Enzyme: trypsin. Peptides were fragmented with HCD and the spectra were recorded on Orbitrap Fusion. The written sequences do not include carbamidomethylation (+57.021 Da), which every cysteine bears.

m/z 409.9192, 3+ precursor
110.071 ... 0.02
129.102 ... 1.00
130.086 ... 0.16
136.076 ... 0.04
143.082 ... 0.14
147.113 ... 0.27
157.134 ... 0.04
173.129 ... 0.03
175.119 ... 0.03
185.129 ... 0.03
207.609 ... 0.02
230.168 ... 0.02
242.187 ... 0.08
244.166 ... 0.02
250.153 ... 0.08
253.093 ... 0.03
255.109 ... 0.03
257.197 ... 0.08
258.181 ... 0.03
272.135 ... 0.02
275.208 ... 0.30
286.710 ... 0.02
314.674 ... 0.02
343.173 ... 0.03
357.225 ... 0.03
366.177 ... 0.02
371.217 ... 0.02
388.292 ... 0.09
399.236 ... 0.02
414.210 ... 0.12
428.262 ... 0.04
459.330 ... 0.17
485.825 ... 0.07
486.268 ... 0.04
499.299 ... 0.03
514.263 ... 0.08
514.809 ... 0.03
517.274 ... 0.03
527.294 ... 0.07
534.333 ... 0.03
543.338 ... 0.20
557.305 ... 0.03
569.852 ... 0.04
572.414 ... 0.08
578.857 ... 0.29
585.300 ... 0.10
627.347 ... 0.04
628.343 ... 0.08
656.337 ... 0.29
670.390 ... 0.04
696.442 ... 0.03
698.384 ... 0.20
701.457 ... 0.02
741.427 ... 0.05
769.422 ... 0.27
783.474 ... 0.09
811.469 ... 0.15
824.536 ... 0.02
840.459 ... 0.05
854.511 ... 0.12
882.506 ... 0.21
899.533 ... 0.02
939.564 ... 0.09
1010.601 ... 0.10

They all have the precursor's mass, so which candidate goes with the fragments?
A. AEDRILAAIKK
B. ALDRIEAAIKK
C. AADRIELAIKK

Candidate C: AADRIELAIKK.

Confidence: firm
Fragment annotation:
129.102  y1-H2O
275.208  y2
578.857  y10++
656.337  b6
769.422  b7
147.113  y1
543.338  y9++
459.330  y4
130.086  y1-NH3
143.082  b2
414.210  b4
388.292  y3
257.197  y2-H2O
572.414  y5
242.187  internal IK
514.263  internal DRIE
628.343  a6
527.294  b5
485.825  y8++
741.427  a7
840.459  b8
157.134  internal LA-CO
569.852  y10-H2O++
343.173  internal ADR
258.181  y2-NH3
499.299  a5
185.129  internal LA
534.333  y9-H2O++
701.457  y6
272.135  internal DR
286.710  y5++
207.609  b4++
230.168  y4++
399.236  internal RIE